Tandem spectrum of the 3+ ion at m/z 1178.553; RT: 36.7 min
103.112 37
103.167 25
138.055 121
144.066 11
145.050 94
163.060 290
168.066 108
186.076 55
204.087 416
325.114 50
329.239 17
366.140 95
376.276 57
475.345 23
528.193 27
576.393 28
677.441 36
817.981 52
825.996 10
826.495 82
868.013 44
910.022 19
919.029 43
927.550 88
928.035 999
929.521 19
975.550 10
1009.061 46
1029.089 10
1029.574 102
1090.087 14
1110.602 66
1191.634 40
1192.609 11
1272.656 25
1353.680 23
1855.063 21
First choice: (tmt)-VFGSQNLTTVK(tmt), glycosylated (about 1882 Da of glycan, composition uncertain)
Confidence: 90%
Measured neutral mass: 3532.637 Da
Fragment annotation:
* 138.055 = HexNAc fragment oxonium
* 144.066 = HexNAc fragment oxonium
* 168.066 = HexNAc-2H2O oxonium
* 186.076 = HexNAc-H2O oxonium
* 204.087 = HexNAc oxonium
* 329.239 = b1
* 366.140 = HexHexNAc oxonium
* 376.276 = y1
* 475.345 = y2
* 528.193 = Hex2HexNAc oxonium
* 576.393 = y3
* 677.441 = y4
* 826.495 = Y0^2+
* 928.035 = Y1^2+
* 975.550 = b7
* 1029.574 = Y2^2+
* 1110.602 = Y3^2+
* 1191.634 = Y4^2+
* 1272.656 = Y5^2+
* 1855.063 = Y1

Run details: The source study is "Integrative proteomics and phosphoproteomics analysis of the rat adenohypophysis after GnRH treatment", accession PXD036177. Sampled organism(s): Rattus norvegicus. Recorded for this sample: material: adenohypophysis; multiplexed conditions: negative control and GnRH (gonadorelin) treated. Proteins were digested with trypsin. How were the spectra acquired? On Q Exactive HF, using HCD.